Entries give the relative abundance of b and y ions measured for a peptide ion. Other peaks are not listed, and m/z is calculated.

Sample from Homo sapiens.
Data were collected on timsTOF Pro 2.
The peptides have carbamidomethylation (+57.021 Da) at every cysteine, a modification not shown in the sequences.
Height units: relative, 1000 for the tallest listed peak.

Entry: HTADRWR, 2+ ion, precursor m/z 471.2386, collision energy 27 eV
239.114 | 1000 (b2)
361.198 | 522 (y2)
425.178 | 804 (b4)
517.299 | 793 (y3)
632.326 | 652 (y4)
703.363 | 989 (y5)
767.358 | 467 (b6)
804.411 | 489 (y6)

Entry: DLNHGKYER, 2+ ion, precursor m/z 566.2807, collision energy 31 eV
304.162 | 296 (y2)
343.161 | 408 (b3)
467.225 | 288 (y3)
480.220 | 272 (b4)
537.242 | 264 (b5)
595.320 | 196 (y4)
652.341 | 1000 (y5)
665.337 | 216 (b6)
789.400 | 208 (y6)
903.443 | 308 (y7)

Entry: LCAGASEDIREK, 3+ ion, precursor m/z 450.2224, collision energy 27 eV
395.209 | 638 (y6^2)
432.257 | 908 (y3)
438.725 | 631 (y7^2)
473.218 | 388 (b5)
474.243 | 619 (y8^2)
502.754 | 382 (y9^2)
538.273 | 579 (y10^2)
545.341 | 829 (y4)
618.288 | 520 (y11^2)
660.367 | 526 (y5)
789.410 | 816 (y6)
876.442 | 1000 (y7)
947.479 | 329 (y8)
1004.501 | 467 (y9)
1075.538 | 467 (y10)

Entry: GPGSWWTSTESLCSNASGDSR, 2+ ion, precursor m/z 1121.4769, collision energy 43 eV
521.231 | 986 (y5)
592.269 | 603 (y6)
671.294 | 794 (b6)
706.311 | 301 (y7)
859.373 | 794 (b8)
953.374 | 1000 (y9)
1153.490 | 493 (y11)
1289.580 | 699 (b12)

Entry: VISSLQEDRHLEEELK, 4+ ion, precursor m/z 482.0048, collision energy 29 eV
213.160 | 327 (b2)
260.197 | 315 (y2)
380.708 | 227 (y6^2)
389.239 | 435 (y3)
449.237 | 342 (y7^2)
500.308 | 250 (b5)
518.282 | 500 (y4)
527.288 | 223 (y8^2)
584.801 | 254 (y9^2)
639.844 | 96 (b11^2)
647.325 | 435 (y5)
649.323 | 508 (y10^2)
704.365 | 181 (b12^2)
713.352 | 1000 (y11^2)
760.409 | 146 (y6)
769.894 | 869 (y12^2)
813.410 | 854 (y13^2)
833.408 | 77 (b14^2)
856.926 | 415 (y14^2)
897.468 | 185 (y7)
1053.569 | 335 (y8)
1168.596 | 165 (y9)
1297.638 | 85 (y10)
1425.697 | 212 (y11)

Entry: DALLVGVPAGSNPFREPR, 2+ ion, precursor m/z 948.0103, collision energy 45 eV
272.172 | 841 (y2)
413.239 | 682 (b4)
512.308 | 1000 (b5)
569.329 | 467 (b6)
668.398 | 551 (b7)
1227.623 | 215 (y11)
1383.713 | 271 (y13)

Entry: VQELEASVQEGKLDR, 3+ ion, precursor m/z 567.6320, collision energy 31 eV
357.177 | 477 (b3)
403.230 | 437 (y3)
423.227 | 887 (y7^2)
470.261 | 477 (b4)
472.762 | 444 (y8^2)
516.278 | 695 (y9^2)
551.796 | 662 (y10^2)
588.346 | 742 (y5)
616.318 | 742 (y11^2)
670.341 | 232 (b6)
672.859 | 457 (y12^2)
717.389 | 1000 (y6)
737.381 | 656 (y13^2)
757.373 | 351 (b7)
845.448 | 437 (y7)
944.516 | 722 (y8)
1031.548 | 318 (y9)
1102.585 | 391 (y10)
1170.564 | 324 (b11)
1231.628 | 397 (y11)